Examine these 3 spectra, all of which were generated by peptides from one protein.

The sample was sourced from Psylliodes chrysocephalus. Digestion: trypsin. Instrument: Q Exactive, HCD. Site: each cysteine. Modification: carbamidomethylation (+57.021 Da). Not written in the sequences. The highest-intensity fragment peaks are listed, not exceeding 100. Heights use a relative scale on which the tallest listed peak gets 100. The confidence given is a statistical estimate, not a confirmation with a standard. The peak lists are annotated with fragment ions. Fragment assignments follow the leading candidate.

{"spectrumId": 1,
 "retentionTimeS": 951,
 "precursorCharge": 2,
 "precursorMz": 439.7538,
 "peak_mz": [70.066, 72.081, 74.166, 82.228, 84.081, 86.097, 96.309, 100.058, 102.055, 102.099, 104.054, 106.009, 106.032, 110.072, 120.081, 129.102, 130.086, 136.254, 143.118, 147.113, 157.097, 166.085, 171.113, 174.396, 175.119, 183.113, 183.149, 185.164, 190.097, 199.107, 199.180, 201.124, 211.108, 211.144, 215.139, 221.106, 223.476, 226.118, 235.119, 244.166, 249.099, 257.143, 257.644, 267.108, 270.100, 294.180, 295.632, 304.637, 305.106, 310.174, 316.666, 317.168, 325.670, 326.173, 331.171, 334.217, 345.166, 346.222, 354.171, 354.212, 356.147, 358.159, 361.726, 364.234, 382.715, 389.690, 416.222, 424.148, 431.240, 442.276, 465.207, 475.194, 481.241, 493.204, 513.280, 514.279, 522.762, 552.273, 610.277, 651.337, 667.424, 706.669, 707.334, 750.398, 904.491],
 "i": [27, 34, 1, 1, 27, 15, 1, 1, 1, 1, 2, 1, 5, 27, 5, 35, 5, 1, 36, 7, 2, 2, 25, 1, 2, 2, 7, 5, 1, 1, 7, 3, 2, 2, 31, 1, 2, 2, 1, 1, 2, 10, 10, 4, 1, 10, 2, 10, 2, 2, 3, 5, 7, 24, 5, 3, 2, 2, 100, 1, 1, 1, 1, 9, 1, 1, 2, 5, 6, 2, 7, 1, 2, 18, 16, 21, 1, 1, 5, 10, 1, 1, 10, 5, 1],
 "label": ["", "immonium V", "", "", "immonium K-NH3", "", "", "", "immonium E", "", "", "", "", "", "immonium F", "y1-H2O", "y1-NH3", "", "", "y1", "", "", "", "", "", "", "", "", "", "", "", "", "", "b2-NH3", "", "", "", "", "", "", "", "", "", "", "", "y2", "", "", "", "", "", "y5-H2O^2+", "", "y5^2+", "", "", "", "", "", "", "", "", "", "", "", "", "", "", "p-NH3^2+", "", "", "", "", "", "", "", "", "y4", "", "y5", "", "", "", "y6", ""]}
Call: KVVEEFK
P(correct): 95%
Close rivals: nothing close

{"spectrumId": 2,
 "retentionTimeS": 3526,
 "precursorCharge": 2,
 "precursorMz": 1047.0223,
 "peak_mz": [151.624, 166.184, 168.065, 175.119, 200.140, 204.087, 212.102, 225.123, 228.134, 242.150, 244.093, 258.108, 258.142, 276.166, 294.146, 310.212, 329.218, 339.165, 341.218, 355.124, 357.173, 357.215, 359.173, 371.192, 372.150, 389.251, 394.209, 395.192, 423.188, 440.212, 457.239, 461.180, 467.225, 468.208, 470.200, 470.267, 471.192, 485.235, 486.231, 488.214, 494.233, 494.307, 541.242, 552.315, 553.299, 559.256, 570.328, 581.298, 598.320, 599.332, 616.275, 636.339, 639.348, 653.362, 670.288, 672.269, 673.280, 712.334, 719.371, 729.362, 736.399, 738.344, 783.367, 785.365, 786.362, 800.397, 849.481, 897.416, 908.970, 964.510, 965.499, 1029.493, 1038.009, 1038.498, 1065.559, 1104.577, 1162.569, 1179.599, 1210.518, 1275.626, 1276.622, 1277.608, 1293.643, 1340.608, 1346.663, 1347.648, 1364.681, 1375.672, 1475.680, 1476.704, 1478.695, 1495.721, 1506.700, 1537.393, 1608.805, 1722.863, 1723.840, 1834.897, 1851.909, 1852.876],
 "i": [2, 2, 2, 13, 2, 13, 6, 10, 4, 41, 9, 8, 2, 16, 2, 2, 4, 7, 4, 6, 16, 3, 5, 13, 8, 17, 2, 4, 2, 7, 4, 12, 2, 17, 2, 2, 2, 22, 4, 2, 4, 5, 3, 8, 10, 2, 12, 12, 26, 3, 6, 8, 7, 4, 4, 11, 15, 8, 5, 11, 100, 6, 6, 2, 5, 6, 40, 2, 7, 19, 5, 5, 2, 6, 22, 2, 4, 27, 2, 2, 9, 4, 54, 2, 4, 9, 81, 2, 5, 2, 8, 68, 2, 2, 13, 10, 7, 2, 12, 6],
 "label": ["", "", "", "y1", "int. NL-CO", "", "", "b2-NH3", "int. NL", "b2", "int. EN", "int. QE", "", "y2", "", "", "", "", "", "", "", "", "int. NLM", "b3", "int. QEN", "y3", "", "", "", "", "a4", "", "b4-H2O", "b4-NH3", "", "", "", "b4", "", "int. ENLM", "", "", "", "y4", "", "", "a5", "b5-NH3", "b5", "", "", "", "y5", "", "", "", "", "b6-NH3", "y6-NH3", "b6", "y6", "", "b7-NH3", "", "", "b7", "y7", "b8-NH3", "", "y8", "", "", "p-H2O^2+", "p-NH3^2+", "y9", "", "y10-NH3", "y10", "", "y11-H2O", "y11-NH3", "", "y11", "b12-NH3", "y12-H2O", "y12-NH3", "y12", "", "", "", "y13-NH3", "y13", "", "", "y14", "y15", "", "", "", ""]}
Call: LQENLMANNTDLPSYLTR
P(correct): 99%
Close rivals: nothing close

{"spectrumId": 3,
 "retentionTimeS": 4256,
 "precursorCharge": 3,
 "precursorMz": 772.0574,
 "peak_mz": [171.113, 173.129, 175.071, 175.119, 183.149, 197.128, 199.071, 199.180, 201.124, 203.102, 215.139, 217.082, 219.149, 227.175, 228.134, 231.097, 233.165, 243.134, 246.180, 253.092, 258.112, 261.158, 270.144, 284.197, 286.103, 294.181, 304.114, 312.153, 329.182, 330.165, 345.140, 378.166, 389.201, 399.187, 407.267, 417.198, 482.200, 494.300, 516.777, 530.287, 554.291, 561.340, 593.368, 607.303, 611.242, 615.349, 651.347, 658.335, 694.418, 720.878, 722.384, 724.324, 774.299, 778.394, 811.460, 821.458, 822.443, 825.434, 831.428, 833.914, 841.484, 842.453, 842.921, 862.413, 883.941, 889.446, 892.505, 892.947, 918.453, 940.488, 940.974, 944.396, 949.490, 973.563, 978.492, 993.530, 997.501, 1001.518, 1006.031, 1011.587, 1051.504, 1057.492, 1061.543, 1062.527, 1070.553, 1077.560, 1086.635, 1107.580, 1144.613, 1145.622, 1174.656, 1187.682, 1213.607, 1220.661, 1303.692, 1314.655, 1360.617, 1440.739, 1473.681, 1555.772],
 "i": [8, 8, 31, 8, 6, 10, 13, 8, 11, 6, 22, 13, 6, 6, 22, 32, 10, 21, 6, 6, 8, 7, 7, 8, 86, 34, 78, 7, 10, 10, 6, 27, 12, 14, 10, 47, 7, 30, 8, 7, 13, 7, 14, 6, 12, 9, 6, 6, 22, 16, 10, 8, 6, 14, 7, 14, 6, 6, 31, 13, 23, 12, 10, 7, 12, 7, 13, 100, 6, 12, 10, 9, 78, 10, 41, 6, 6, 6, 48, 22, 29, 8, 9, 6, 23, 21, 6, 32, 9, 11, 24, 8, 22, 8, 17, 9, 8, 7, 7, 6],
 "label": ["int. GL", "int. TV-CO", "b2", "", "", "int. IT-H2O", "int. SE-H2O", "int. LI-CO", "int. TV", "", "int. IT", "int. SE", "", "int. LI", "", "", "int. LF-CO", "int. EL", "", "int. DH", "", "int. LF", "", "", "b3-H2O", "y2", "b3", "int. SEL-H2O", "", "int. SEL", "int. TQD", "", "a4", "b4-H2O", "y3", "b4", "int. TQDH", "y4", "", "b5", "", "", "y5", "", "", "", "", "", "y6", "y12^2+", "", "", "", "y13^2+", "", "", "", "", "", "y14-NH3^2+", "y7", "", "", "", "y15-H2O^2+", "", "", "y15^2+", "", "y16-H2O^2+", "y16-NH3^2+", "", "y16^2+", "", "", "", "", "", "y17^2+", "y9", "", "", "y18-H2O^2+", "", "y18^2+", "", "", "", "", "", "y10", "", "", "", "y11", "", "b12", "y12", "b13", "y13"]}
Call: SSELITQDHEYGLFTVSLFK
P(correct): 99%
Close rivals: nothing close

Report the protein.
V-type proton ATPase subunit C (PSYICH_LOCUS14409, A0A9P0D8M1).

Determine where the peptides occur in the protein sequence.
LQENLMANNTDLPSYLTR (149-166), SSELITQDHEYGLFTVSLFK (274-293), KVVEEFK (294-300).

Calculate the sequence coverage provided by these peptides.
45 of 447 residues; coverage 10%.